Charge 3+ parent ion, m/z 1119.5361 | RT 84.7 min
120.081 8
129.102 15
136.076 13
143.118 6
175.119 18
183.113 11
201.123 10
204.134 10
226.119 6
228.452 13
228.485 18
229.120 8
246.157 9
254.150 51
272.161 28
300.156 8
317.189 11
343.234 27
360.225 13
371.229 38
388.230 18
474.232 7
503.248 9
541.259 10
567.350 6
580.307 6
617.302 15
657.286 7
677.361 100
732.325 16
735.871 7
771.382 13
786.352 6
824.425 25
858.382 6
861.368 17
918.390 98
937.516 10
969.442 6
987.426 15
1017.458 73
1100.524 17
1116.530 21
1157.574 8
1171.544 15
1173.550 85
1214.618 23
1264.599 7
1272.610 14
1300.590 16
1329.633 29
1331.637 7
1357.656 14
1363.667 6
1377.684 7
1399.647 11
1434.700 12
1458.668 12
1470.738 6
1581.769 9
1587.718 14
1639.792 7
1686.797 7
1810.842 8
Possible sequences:
  VTAVPVSAADSTEELAEVEEGVGVVGEDNDAAAR	0.99
Mods: none
Theoretical neutral mass: 3355.5903 Da
Precursor error: -1.1 ppm
Matched intensity: 60%
Bonds covered: 23 of 33
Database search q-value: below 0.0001
From protein: M-phase phosphoprotein 8 (MPHOSPH8, Q99549)
Protein positions: 10-43
Observed mass: 3355.586 Da
Order not fixed by the main ion series: V1-T2, P5-V6, S7-E14, A16-E17
What each peak is:
ion	m/z
y9	918.39
y12	1173.55
y10	1017.46
b3-H2O	254.15
b4	371.23
y14	1329.63
b3	272.16
a4	343.23
y11	1116.53
y1	175.12
y4	388.23
y8	861.37
y7	732.33
y23-NH3²⁺	1171.54
y6	617.30
y13	1272.61
y16	1587.72
b14	1357.66
y15	1458.67
b2-H2O	183.11
y3	317.19
b2	201.12
PVSAAD internal	541.26
y2	246.16
y5	503.25
EV internal	229.12
y17	1686.80
b15	1470.74
b6	567.35
Another precursor seems to contribute: LGEQGGDFGYGGYLFPGYGVGK (2+, m/z 1119.54): y2 204.13, b3 300.16, y4 360.23, y6 580.31, b7 657.29, y7 677.36, y8 824.43, y9 937.52, y12 1214.62, y13 1377.68, y14 1434.70, y15 1581.77, y18 1810.84

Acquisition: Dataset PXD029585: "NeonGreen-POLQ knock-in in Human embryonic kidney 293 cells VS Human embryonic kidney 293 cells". Material from Homo sapiens was analysed. The enzyme used for digestion was trypsin. Instrument: Orbitrap Exploris 480; fragmentation: HCD.